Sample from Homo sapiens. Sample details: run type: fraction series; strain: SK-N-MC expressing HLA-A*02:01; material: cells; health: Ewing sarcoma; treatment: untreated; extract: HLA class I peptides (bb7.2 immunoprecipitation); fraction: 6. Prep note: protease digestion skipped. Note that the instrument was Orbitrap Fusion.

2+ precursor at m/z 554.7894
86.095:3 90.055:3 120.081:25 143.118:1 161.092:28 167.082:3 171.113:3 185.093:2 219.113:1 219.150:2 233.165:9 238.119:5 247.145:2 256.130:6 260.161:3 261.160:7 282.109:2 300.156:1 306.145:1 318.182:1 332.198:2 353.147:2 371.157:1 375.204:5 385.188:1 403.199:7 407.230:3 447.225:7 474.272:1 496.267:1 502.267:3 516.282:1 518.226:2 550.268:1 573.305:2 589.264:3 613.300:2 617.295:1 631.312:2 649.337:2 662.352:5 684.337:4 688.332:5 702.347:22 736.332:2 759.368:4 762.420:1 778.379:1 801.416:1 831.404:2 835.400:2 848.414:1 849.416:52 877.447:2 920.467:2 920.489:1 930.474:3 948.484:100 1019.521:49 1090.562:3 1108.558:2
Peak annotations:
y(1) +A: 90.055
y(2) +A: 161.092
y(3) +V: 260.161
y(4) +F: 407.230
y(7) +PSA: 662.352
y(9) +AD: 848.414
b(2) +FL: 261.160
b(3) +A: 332.198
b(4) +D: 447.225
b(6) +PS: 631.312
b(7) +A: 702.347
b(8) +F: 849.416
b(9) +V: 948.484
b(10) +A: 1019.521
y(8)-H2O: 759.368
b(6)-H2O: 613.300
b(7)-H2O: 684.337
b(8)-H2O: 831.404
b(9)-H2O: 930.474
a(2): 233.165
a(9): 920.489
internal VA-CO: 143.118
internal PS-H2O: 167.082
internal VA: 171.113
internal PS: 185.093
internal AF: 219.113
internal FV-CO: 219.150
internal PSA-H2O: 238.119
internal FV: 247.145
internal PSA: 256.130
internal LAD: 300.156
internal SAF: 306.145
internal AFV: 318.182
internal ADPS: 371.157
internal PSAF: 403.199
internal PSAFV: 502.267
internal PSAFVA: 573.305
imm L/I: 86.095
imm F: 120.081
Assignment: FLADPSAFVAA, firm, 99%
Intensity explained: 90%
Order not shown by the fragments: F1-L2, P5-S6